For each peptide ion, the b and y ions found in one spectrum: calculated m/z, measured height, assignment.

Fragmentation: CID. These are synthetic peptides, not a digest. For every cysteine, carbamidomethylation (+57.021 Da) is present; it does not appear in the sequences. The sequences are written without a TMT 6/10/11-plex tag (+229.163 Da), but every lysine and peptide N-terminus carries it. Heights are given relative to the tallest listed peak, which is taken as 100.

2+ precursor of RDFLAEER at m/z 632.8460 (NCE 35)
304.16: 54 = y2
381.23: 1 = b4^2
386.27: 11 = b1
416.75: 4 = b5^2
433.20: 2 = y3
481.27: 6 = b6^2
501.30: 20 = b2
504.24: 7 = y4
545.79: 11 = b7^2
617.33: 4 = y5
648.37: 1 = b3
761.45: 4 = b4
764.39: 33 = y6
832.49: 20 = b5
879.42: 22 = y7
961.53: 100 = b6
1090.57: 35 = b7

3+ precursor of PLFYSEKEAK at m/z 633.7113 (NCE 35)
188.64: 4 = y1^2
327.22: 4 = b1
376.28: 31 = y1
440.31: 38 = b2
447.31: 60 = y2
467.31: 94 = y4^2
531.83: 21 = y5^2
575.35: 52 = y6^2
576.36: 35 = y3
587.38: 38 = b3
656.88: 52 = y7^2
662.39: 35 = b7^2
726.91: 42 = b8^2
730.41: 100 = y8^2
750.44: 21 = b4
762.43: 31 = b9^2
786.96: 38 = y9^2
837.47: 8 = b5
933.61: 4 = y4
966.51: 29 = b6
1062.66: 2 = y5
1149.69: 6 = y6
1312.75: 6 = y7

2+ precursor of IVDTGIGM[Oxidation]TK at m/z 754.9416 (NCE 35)
343.25: 19 = b1
376.28: 9 = y1
442.32: 13 = b2
477.32: 8 = y2
557.35: 100 = b3
624.36: 2 = y3
658.40: 9 = b4
681.38: 14 = y4
715.42: 11 = b5
794.46: 3 = y5
828.50: 19 = b6
851.49: 8 = y6
885.52: 6 = b7
952.53: 52 = y7
1032.56: 3 = b8
1067.56: 12 = y8
1133.61: 3 = b9
1166.63: 15 = y9